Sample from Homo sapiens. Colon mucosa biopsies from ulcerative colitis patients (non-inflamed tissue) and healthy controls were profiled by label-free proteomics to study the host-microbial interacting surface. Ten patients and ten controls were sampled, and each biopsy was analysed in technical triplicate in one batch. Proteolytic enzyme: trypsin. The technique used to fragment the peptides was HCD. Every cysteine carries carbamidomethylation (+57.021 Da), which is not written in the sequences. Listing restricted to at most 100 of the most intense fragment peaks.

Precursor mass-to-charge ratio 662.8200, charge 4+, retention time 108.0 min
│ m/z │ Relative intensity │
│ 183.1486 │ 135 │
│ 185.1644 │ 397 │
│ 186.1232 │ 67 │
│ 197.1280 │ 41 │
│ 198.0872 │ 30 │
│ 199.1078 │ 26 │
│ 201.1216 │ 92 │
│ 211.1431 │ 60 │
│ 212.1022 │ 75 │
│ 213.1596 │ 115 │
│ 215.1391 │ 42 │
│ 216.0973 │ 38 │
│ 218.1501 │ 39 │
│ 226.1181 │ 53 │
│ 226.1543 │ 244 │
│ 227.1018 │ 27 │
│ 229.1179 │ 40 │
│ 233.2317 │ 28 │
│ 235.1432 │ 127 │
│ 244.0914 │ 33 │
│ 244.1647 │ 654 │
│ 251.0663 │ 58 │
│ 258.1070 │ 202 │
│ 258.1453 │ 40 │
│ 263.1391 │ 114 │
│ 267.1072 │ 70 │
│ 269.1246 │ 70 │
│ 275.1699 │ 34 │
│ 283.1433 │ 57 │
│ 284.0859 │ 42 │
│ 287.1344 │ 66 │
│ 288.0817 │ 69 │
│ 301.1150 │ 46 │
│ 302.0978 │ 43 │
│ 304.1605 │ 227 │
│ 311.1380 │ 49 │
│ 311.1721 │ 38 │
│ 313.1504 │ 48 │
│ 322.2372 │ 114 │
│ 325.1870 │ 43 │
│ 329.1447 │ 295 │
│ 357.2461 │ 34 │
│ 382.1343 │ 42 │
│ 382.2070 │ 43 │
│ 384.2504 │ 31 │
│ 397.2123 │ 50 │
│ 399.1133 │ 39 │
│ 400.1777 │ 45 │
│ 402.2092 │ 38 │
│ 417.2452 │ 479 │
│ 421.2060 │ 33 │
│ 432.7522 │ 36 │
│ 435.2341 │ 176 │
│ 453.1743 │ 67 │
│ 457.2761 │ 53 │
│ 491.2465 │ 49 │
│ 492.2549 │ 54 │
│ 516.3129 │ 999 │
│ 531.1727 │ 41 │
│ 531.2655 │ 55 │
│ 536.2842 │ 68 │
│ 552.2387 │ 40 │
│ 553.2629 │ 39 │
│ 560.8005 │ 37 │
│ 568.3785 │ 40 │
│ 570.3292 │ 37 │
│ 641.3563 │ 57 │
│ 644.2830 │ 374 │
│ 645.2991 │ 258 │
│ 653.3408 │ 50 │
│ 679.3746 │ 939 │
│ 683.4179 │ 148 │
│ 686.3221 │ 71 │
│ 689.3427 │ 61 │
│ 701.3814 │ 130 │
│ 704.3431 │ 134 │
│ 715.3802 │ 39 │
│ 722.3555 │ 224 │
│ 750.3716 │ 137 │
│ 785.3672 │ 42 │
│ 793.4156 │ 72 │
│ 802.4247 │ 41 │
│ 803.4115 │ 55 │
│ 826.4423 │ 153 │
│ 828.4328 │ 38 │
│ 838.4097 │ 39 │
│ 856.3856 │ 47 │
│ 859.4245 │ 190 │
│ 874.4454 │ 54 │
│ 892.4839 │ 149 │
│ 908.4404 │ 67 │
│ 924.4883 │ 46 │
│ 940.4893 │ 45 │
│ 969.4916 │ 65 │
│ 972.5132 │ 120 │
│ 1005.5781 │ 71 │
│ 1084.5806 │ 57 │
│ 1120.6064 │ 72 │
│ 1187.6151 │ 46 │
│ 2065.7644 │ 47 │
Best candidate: IVKADEHVIDQGDDGDNFYVIER with an M+1 precursor (confidence 0.90)
PTMs: none
Elemental formula: C115H175N31O41
Calculated monoisotopic mass: 2646.2562 Da
Intensity explained: 38%
Cleavages seen: 12 of 22
From protein: cAMP-dependent protein kinase type II-alpha regulatory subunit (PRKAR2A, P13861)
Observed mass: 2647.251 Da (M+1 peak)
Ion assignments:
- y4, 516.3129
- y5, 679.3746
- y3, 417.2452
- a2, 185.1644
- y2, 304.1605
- y6, 826.4423
- b8, 892.4839
- b2, 213.1596
- b7, 793.4156
- b10, 1120.6064
- b9, 1005.5781
- internal GDD, 288.0817
- internal ADEH, 453.1743
- y2-NH3, 287.1344
- b7²⁺, 397.2123
- b12²⁺, 653.3408
- internal DQG, 301.1150
- y7, 940.4893
- internal DEH, 382.1343
- b10²⁺, 560.8005